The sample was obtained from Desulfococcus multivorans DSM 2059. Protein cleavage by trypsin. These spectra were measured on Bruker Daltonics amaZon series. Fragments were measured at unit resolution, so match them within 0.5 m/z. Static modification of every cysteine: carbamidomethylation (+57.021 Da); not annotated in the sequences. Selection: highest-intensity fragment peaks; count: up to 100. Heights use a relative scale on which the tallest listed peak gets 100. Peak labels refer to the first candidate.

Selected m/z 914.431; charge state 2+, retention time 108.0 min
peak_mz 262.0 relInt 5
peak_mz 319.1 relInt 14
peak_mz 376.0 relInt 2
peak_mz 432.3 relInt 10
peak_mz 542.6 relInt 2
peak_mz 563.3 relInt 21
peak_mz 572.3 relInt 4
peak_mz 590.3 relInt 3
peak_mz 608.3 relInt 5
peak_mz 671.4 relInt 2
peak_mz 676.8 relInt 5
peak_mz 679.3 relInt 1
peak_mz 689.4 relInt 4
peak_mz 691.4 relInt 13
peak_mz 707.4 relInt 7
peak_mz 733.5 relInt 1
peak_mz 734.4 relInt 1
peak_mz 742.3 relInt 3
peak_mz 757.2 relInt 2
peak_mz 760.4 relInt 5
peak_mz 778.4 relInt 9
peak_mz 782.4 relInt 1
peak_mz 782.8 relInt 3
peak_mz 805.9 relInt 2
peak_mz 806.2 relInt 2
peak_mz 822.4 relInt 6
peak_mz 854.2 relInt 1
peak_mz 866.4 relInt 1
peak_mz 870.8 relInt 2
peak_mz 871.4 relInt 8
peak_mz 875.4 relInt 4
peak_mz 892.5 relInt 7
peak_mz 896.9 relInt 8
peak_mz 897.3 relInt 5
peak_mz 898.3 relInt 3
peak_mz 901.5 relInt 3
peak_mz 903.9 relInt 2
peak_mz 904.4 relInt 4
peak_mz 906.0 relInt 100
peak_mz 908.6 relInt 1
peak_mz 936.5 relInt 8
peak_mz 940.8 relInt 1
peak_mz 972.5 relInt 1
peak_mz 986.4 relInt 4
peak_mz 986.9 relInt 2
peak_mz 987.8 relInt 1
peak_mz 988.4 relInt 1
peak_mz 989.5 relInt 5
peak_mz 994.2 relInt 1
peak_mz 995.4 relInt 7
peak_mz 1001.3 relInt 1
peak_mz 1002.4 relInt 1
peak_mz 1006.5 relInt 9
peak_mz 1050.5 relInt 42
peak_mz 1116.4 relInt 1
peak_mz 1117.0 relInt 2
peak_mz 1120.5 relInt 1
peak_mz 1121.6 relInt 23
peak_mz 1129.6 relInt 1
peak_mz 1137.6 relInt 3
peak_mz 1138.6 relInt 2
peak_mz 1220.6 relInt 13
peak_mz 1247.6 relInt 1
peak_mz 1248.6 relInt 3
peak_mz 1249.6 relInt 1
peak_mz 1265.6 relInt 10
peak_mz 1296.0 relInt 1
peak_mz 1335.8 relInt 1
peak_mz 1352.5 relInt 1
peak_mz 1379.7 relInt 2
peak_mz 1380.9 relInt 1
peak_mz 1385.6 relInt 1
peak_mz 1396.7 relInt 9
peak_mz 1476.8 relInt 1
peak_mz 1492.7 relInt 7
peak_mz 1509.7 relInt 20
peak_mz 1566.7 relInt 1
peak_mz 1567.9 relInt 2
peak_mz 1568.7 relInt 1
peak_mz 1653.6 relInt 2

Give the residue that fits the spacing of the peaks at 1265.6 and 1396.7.
The gap equals 131.1 and corresponds to methionine (M), which has a residue mass of 131.0.

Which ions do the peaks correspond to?
y3+	319.1
y4+	432.3
y5+	563.3
y6+	691.4
y7+	822.4
y8+	936.5
y9+	1050.5
y10+	1121.6
y11+	1220.6
b5+	608.3
b6+	707.4
b7+	778.4
b8+	892.5
b9+	1006.5
b10+	1137.6
b11+	1265.6
b12+	1396.7
b13+	1509.7
b5-H2O+	590.3
b6-H2O+	689.4
b7-H2O+	760.4
b8-NH3+	875.4
b9-NH3+	989.5
b11-NH3+	1248.6
b13-NH3+	1492.7
b10+ 13C	1138.6
b11-NH3+ 13C	1249.6

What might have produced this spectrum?
YTTEIVANNMQMLGSR (confidence 99%)

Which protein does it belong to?
Single-stranded DNA-binding protein (dsmv_2891, S7TLS7), residues 96 to 111.